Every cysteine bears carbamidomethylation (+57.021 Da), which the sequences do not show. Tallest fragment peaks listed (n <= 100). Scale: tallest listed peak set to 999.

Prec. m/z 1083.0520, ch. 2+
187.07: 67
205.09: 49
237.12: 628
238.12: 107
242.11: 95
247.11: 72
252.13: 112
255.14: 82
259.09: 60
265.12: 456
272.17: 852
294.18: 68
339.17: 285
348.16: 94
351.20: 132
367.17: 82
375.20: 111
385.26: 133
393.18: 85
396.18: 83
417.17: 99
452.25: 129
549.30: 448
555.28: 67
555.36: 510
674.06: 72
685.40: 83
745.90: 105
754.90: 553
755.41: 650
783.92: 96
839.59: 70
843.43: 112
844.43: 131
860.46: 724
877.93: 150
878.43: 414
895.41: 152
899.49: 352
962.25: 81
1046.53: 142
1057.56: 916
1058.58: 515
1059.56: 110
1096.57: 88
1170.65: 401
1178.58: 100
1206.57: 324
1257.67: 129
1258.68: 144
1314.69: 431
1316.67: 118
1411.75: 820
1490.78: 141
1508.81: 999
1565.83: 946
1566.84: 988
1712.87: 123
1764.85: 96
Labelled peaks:
y(2) 272.17
y(3) 385.26
y(5) 555.36
y(8) 899.49
y(10) 1057.56
y(11) 1170.65
y(12) 1257.67
y(13) 1314.69
y(14) 1411.75
y(15) 1508.81
y(15) 2+ 754.90
y(16) 1565.83
y(17) 1712.87
b(2) 265.12
y(2)-NH3 255.14
y(15)-H2O 1490.78
y(15)-H2O 2+ 745.90
b(2)-H2O 247.11
b(3)-H2O 348.16
a(2) 237.12
internal EG 187.07
internal PGS 242.11
internal GPP 252.13
internal PPGS 339.17
internal PPGSI 452.25
y(15) 2+ iso1 755.41
y(12) iso1 1258.68
y(16) iso1 1566.84
Interpretation: TYTSFGPPGSIGTSQEGLIPR (0.99)
PTMs: none
Theoretical neutral mass: 2164.0800 Da
Error: +4.3 ppm
Explained intensity: 69%
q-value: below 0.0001
Precursor neutral mass: 2164.089 Da
Order not fixed by the main ion series: T1-Y2, T3-S4, G12-T13, S14-E16, G17-L18, P20-R21

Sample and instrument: Taxonomy: Leishmania mexicana MHOM/GT/2001/U1103. Conditions of this sample: strain: MHOM/GT/2001/U1103 Cas9 T7; material: flagellar skeletons (axonemes) of promastigotes; genotype: parental (Cas9 T7); extract: detergent- and salt-insoluble flagellar skeleton fraction. The peptides result from digestion with trypsin. The instrument was Q Exactive, and the fragmentation method was HCD.